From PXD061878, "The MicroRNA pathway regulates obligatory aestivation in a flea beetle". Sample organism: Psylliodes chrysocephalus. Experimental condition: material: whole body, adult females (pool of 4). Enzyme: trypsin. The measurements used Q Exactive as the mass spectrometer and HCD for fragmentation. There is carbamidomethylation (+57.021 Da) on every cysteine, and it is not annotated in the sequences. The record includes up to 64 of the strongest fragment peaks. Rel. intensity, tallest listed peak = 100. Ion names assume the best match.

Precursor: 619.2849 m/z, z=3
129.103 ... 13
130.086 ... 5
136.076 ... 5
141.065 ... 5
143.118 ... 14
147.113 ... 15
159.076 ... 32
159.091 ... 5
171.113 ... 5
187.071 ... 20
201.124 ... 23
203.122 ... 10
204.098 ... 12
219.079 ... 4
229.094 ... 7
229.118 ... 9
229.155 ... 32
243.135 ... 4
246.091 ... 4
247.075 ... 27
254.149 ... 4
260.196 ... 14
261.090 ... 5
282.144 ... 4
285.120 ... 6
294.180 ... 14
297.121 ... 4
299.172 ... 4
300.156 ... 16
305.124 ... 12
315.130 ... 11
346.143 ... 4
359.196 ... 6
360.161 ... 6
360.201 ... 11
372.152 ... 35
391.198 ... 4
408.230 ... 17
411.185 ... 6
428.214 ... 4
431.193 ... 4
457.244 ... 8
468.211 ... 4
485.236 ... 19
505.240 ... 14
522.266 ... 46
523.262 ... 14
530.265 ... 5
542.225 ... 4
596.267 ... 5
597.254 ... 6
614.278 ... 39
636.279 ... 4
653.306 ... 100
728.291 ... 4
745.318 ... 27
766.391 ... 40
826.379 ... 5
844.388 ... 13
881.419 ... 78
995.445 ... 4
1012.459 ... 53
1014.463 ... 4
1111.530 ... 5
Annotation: 147.113 y1 +K; 294.180 y2 +F; 522.266 y4 +NN; 653.306 y5 +M; 766.391 y6 +I; 881.419 y7 +D; 1012.459 y8 +M; 1111.530 y9 +V; 187.071 b2 +DA; 315.130 b3 +Q; 372.152 b4 +G; 485.236 b5 +I; 614.278 b6 +E; 745.318 b7 +M; 844.388 b8 +V; 129.103 y1-H2O; 130.086 y1-NH3; 391.198 y3-NH3; 505.240 y4-NH3; 636.279 y5-NH3; 297.121 b3-H2O; 468.211 b5-NH3; 596.267 b6-H2O; 597.254 b6-NH3; 728.291 b7-NH3; 826.379 b8-H2O; 159.076 a2; 457.244 a5; 143.118 int GI-CO; 171.113 int GI; 201.124 int DI-CO; 219.079 int MD-CO; 229.094 int NN; 229.118 int DI; 243.135 int IE; 246.091 int MN; 247.075 int MD; 261.090 int EM; 282.144 int GIE-H2O; 299.172 int QGI; 300.156 int GIE; 346.143 int VMD; 360.161 int EMV; 428.214 int QGIE; 431.193 int GIEM
Leading candidate: DAQGIEMVMDIMNNFK (confidence 99%)
Calculated monoisotopic mass: 1854.8314 Da | Explained intensity: 81% | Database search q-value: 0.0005 | Neutral mass: 1854.833 Da | Residues the ladder does not order: D1-A2